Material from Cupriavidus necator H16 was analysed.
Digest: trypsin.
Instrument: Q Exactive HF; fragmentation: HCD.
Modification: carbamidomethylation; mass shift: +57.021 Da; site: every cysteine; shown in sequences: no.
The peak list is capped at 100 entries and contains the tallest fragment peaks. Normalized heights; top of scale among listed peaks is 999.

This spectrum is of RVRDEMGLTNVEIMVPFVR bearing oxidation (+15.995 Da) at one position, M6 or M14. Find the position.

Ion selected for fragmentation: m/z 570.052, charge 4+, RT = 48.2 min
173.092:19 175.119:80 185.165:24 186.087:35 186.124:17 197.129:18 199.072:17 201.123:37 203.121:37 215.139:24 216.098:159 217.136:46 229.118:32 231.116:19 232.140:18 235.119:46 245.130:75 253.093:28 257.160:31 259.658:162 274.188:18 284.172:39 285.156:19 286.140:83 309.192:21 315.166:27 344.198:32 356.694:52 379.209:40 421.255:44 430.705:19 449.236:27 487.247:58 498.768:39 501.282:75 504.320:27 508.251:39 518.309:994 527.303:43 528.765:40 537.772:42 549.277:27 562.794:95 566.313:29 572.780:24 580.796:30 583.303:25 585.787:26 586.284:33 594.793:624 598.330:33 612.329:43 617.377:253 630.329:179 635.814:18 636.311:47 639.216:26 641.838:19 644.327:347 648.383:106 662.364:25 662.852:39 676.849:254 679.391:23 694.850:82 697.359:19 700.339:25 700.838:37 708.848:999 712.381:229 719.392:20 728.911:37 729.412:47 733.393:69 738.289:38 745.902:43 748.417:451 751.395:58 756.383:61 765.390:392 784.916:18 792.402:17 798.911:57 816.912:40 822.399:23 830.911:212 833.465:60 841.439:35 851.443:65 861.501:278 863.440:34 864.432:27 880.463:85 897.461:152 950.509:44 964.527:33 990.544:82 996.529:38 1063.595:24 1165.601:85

The site is M6, and the peptide is written RVRDEM(+15.99)GLTNVEIMVPFVR. Evidence: b10(2+) at 594.793, b12(2+) at 708.848 and y6 at 748.417. Fits M6. Does not fit M14.

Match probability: 0.99
Identified fragments: y1 = 175.119; y2 = 274.188; y3 = 421.255; y4 = 518.309; y4(2+) = 259.658; y5 = 617.377; y5(2+) = 309.192; y6 = 748.417; y7 = 861.501; y8 = 990.544; b4 = 527.303; b7(2+) = 430.705; b8(2+) = 487.247; b9(2+) = 537.772; b10(2+) = 594.793; b11(2+) = 644.327; b12(2+) = 708.848; b13(2+) = 765.390; b14(2+) = 830.911; y2-NH3 = 257.160; y4-NH3 = 501.282; b9-H2O(2+) = 528.765; b10-H2O(2+) = 585.787; b10-NH3(2+) = 586.284; b11-NH3(2+) = 635.814; b12-NH3(2+) = 700.339; b13-H2O(2+) = 756.383; b14-NH3(2+) = 822.399; int VP = 197.129; int VE-CO = 201.123; int MV-CO = 203.121; int LT = 215.139; int TN = 216.098; int IM-CO = 217.136; int VE = 229.118; int MV = 231.116; int IM = 245.130; int TNV = 315.166; int IMV = 344.198; b12-NH3(2+) 13C = 700.838